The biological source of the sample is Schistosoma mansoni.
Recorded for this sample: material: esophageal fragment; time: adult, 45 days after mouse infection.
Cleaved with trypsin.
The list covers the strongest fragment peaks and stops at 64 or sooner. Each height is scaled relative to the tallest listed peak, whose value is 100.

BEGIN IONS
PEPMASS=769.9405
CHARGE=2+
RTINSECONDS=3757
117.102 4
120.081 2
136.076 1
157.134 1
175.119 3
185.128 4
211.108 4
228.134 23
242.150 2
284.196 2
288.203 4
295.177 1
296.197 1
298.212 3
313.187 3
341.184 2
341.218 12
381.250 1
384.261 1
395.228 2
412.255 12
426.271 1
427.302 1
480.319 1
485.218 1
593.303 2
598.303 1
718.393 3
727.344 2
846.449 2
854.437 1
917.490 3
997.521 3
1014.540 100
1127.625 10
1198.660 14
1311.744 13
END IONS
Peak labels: internal IA-CO 157.134 | y1 175.119 | internal IA 185.128 | b2-NH3 211.108 | b2 228.134 | internal QI 242.150 | y2 288.203 | internal IAI 298.212 | internal QIA 313.187 | b3 341.218 | a4 384.261 | b4-NH3 395.228 | b4 412.255 | internal QIAI 426.271 | internal PAQGM 485.218 | internal PAQGMI 598.303 | y6 718.393 | y7 846.449 | y8 917.490 | y9-NH3 997.521 | y9 1014.540 | y10 1127.625 | y11 1198.660 | y12 1311.744
Ranking: {"VQIAIPAQGMIELR": 0.99}
PTMs: none
Molecular formula: C68H119N19O19S
Theoretical neutral mass: 1537.8650 Da
Precursor mass error: +0.9 ppm
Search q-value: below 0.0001
Taxon: Schistosoma mansoni
Observed mass: 1537.866 Da
Stretches of unproven order: V1-Q2, G9-E12